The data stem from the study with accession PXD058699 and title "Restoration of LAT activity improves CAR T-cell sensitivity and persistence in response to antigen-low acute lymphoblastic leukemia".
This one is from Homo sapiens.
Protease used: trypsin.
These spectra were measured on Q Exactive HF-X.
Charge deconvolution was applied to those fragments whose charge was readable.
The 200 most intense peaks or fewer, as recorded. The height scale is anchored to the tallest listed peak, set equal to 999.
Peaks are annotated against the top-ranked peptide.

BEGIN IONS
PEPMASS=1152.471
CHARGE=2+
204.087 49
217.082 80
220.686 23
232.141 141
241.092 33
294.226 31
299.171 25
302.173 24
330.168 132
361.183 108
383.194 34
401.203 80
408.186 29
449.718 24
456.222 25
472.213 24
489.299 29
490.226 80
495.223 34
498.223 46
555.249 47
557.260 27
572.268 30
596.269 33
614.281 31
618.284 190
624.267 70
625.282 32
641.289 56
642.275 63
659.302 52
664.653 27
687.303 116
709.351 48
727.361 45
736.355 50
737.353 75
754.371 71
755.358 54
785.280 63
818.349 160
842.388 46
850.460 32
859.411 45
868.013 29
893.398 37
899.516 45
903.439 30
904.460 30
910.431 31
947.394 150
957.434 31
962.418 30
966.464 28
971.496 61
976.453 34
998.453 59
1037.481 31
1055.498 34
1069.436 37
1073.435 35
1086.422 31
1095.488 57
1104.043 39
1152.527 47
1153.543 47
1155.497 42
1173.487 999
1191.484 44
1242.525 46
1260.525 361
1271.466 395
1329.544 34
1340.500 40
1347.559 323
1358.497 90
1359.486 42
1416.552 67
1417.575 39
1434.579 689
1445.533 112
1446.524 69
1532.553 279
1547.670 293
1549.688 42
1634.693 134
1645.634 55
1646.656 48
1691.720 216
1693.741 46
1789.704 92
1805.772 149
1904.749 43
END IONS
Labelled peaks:
| m/z | ion |
|---|---|
| 232.141 | y2 +GR |
| 361.183 | y3 +E |
| 490.226 | y4 +E |
| 618.284 | y6 +GA |
| 785.280 | y7 +S[Phospho] |
| 1271.466 | y11 |
| 1358.497 | y12 +S |
| 1445.533 | y13 +S |
| 1532.553 | y14 +S |
| 1645.634 | y15 +L |
| 1789.704 | y17 +GS |
| 217.082 | b2 +TD |
| 330.168 | b3 +L |
| 401.203 | b4 +A |
| 572.268 | b6 +NG |
| 659.302 | b7 +S |
| 859.411 | b9 +LS |
| 472.213 | y4-H2O |
| 687.303 | y7-H3PO4 |
| 818.349 | y8-H3PO4 |
| 947.394 | y9-H3PO4 |
| 1173.487 | y11-H3PO4 |
| 1260.525 | y12-H3PO4 |
| 1340.500 | y12-H2O |
| 1347.559 | y13-H3PO4 |
| 1434.579 | y14-H3PO4 |
| 1547.670 | y15-H3PO4 |
| 1634.693 | y16-H3PO4 |
| 1691.720 | y17-H3PO4 |
| 1805.772 | y18-H3PO4 |
| 383.194 | b4-H2O |
| 498.223 | b5-NH3 |
| 555.249 | b6-NH3 |
| 641.289 | b7-H2O |
| 642.275 | b7-NH3 |
| 754.371 | b8-H2O |
| 755.358 | b8-NH3 |
| 842.388 | b9-NH3 |
| 1242.525 | b13-NH3 |
| 302.173 | a3 |
| 299.171 | int LAN |
Shortlist:
  TDLANGSLSSSPEEMS[Phospho]GAEEGR	very high
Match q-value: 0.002
Protein: DDB1- and CUL4-associated factor 8 (DCAF8, Q5TAQ9)
Position in protein: 12-33
Protein's organism: Homo sapiens
Neutral mass: 2302.927 Da
Stretches of unproven order: T1-D2, P12-M15, G17-A18, G21-R22